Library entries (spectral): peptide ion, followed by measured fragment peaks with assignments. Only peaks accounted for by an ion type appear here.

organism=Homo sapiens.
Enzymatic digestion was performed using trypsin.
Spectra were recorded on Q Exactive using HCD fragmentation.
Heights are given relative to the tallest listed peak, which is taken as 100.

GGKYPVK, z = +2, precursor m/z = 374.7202
129.102|100 [y1-H2O]
130.086|46 [y1-NH3]
136.076|7 [Imm-Y]
147.113|47 [y1]
243.146|14 [b3]
246.181|11 [y2]
343.234|27 [y3]
346.211|9 [y6(2+)]
360.193|7 [internal-YPV]
378.212|9 [a4]
388.198|21 [b4-H2O]
406.208|44 [b4]
475.268|7 [a5]
488.287|5 [y4-H2O]
503.261|18 [b5]
506.297|33 [y4]
574.335|5 [a6]
602.330|9 [b6]
Match confidence: 0.98

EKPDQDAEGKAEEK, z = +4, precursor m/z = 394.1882
129.102|100 [y1-H2O]
130.086|15 [y1-NH3]
147.113|17 [y1]
159.076|16 [internal-DA-CO]
173.092|13 [internal-AE-CO]
186.124|11 [internal-GK]
187.071|9 [internal-DA]
201.087|13 [internal-AE]
213.087|17 [internal-PD]
240.134|46 [b2-H2O]
258.145|26 [b2]
276.156|23 [y2]
331.179|21 [y6(2+)]
337.187|12 [b3-H2O]
341.146|5 [internal-PDQ]
386.203|7 [internal-AEGK]
386.695|33 [y7-H2O(2+)]
405.198|7 [y3]
431.219|15 [y8(2+)]
452.214|28 [b4-H2O]
456.171|8 [internal-PDQD]
469.241|33 [internal-KPDQ]
476.235|36 [y4]
488.733|9 [y9(2+)]
544.250|5 [y10-NH3(2+)]
580.273|4 [b5-H2O]
643.342|4 [y6-H2O]
661.352|28 [y6]
695.299|6 [b6-H2O]
772.385|5 [y7-H2O]
790.393|8 [y7]
Match confidence: 0.99

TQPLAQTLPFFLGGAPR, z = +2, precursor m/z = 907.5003
183.149|24 [internal-PL-CO]
200.103|2 [internal-AQ]
211.144|22 [internal-PL]
212.103|5 [b2-H2O]
213.087|2 [b2-NH3]
230.114|31 [b2]
245.128|2 [internal-PF]
255.145|3 [y2-NH3]
272.172|5 [y2]
282.181|20 [internal-PLA]
283.140|5 [internal-GGAP]
301.151|3 [internal-AQT]
327.166|5 [b3]
400.226|3 [y4]
410.240|17 [internal-QPLA]
412.255|2 [a4]
414.235|2 [internal-LAQT]
422.241|2 [b4-H2O]
423.222|2 [b4-NH3]
440.251|3 [b4]
457.251|9 [y5]
483.292|2 [a5]
493.277|13 [b5-H2O]
511.288|11 [b5]
570.338|4 [y6]
624.372|6 [internal-PLAQTL]
717.403|4 [y7]
783.944|3 [y15-H2O(2+)]
792.947|8 [y15(2+)]
793.450|11 [y15(2+) M+1]
864.469|3 [y8]
944.502|2 [y9-NH3]
961.525|100 [y9]
1074.609|23 [y10]
1175.658|31 [y11]
1285.710|2 [y12-H2O]
1286.698|6 [y12-NH3]
1303.716|24 [y12]
1374.753|28 [y13]
1487.840|5 [y14]
1584.891|23 [y15]
1585.893|25 [y15 M+1]
Match confidence: 0.99

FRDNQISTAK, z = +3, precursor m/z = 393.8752
129.102|32 [y1-H2O]
130.086|20 [y1-NH3]
147.113|37 [y1]
161.092|4 [internal-ST-CO]
171.076|18 [internal-ST-H2O]
189.087|6 [internal-ST]
200.139|11 [y2-H2O]
201.123|5 [y2-NH3]
218.150|45 [y2]
230.077|3 [internal-DN]
258.121|3 [b4-H2O(2+)]
258.614|4 [b4-NH3(2+)]
267.127|18 [b4(2+)]
287.150|17 [b2-NH3]
304.177|10 [b2]
319.198|20 [y3]
322.643|10 [b5-NH3(2+)]
331.156|7 [b5(2+)]
386.178|7 [internal-RDN]
388.218|9 [y4-H2O]
406.229|100 [y4]
419.203|17 [b3]
505.252|7 [a4]
515.235|4 [b4-H2O]
516.220|14 [b4-NH3]
519.314|21 [y5]
533.247|43 [b4]
630.344|3 [y6-NH3]
633.310|31 [a5]
644.279|29 [b5-NH3]
661.305|65 [b5]
Match confidence: 0.99